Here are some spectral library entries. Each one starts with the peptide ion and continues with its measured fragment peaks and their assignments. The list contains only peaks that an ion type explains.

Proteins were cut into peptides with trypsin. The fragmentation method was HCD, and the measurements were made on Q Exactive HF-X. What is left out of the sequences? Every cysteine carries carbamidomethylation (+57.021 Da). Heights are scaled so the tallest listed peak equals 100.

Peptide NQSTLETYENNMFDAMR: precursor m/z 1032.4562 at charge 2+
120.083;7.65 immonium F
136.078;13.84 immonium Y
175.121;25.02 y1
226.085;43.20 b2-NH3
243.112;100.00 b2
306.164;11.49 y2
312.135;16.70 b3-H2O
330.145;20.14 b3
377.202;43.41 y3
413.182;48.62 b4-H2O
431.192;8.48 b4
492.229;22.05 y4
526.269;19.63 b5-H2O
639.299;24.49 y5
673.327;8.25 b6
770.340;12.89 y6
884.386;14.09 y7
998.430;30.33 y8
1127.477;39.34 y9
1290.542;40.76 y10
1391.591;57.35 y11
1502.630;7.61 y12-H2O
1503.615;7.86 y12-NH3
1520.638;41.61 y12
1633.718;19.61 y13
1734.773;9.59 y14
1821.816;13.89 y15
Confidence: secure

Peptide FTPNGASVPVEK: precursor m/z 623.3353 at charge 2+
120.083;14.40 immonium F
129.104;14.93 y1-H2O
130.088;5.92 y1-NH3
147.115;22.70 y1
184.110;6.22 PN-CO internal
197.132;3.07 VP internal
212.106;27.04 PN internal
221.132;35.59 a2
249.127;16.36 b2
258.148;5.55 y2-H2O
269.128;7.05 PNG internal
276.159;10.47 y2
326.176;4.96 PVE internal
340.166;9.56 PNGA internal
375.228;3.17 y3
427.201;2.24 PNGAS internal
454.273;2.30 y4-H2O
472.283;59.87 y4
490.270;20.39 y10-H2O++
490.765;22.70 y10-NH3++
499.276;100.00 y10++
526.271;6.03 PNGASV internal
549.801;4.68 y11++
571.355;6.64 y5
614.330;5.59 parent-H2O++
658.386;24.64 y6
729.424;7.63 y7
786.447;29.74 y8
883.464;4.39 y9-NH3
900.490;25.03 y9
980.516;3.14 y10-NH3
997.545;31.13 y10
Confidence: secure

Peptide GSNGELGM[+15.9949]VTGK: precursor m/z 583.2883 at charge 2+
102.057;14.51 immonium E
129.104;82.61 y1-H2O
130.089;44.30 y1-NH3
145.063;19.95 b2
147.115;100.00 y1
204.138;43.51 y2
301.118;13.77 NGE internal
305.186;46.55 y3
404.256;18.29 y4
428.147;12.16 b5-NH3
544.317;34.09 y6-CH4SO
551.297;13.59 y5
608.316;91.10 y6
657.403;27.06 y7-CH4SO
721.402;74.33 y7
843.468;16.55 y9-CH4SO
850.441;20.75 y8
907.465;29.37 y9
Confidence: secure